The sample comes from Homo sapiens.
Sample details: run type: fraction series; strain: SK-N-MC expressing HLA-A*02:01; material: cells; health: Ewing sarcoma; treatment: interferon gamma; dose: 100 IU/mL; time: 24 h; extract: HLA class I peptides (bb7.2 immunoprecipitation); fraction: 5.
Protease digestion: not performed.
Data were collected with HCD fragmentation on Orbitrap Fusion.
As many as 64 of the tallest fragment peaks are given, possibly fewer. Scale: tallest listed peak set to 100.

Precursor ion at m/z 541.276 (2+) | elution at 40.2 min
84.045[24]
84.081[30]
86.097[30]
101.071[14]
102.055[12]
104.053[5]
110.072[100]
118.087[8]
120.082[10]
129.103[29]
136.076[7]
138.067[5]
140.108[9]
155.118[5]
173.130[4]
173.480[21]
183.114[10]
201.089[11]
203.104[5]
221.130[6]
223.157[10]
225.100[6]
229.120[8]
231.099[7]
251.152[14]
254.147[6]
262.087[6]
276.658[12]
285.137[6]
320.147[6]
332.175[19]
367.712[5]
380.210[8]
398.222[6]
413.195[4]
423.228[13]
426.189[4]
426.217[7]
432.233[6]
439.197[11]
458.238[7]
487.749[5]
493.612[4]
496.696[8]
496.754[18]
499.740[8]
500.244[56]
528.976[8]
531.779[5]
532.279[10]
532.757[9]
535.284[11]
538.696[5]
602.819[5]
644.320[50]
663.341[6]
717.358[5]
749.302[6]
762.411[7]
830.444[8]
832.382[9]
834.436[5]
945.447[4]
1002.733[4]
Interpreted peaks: 84.045 is immonium E-18 | 86.097 is immonium L/I | 101.071 is immonium Q | 102.055 is immonium E | 110.072 is immonium H | 120.082 is immonium F | 201.089 is y2-18 | 223.157 is a2 | 251.152 is b2 | 320.147 is y3 | 332.175 is b5^2 | 380.210 is b3-18 | 398.222 is b3 | 413.195 is FHQ internal | 423.228 is b7-18^2 | 432.233 is b7^2 | 487.749 is b8-18^2 | 496.754 is b8^2 | 532.279 is parent-18^2 | 535.284 is b4 | 663.341 is b5 | 762.411 is b6
Peptide call: HLFHQVTEA
ID confidence: 0.99
Chemical formula: C49H72N14O14; Theoretical neutral mass: 1080.5352 Da; Intensity explained: 45%; Bonds covered: 7 of 8; Protein match: PAN2-PAN3 deadenylation complex subunit PAN3 (PAN3, Q58A45); Neutral mass: 1080.537 Da; Order not fixed by the main ion series: H1-L2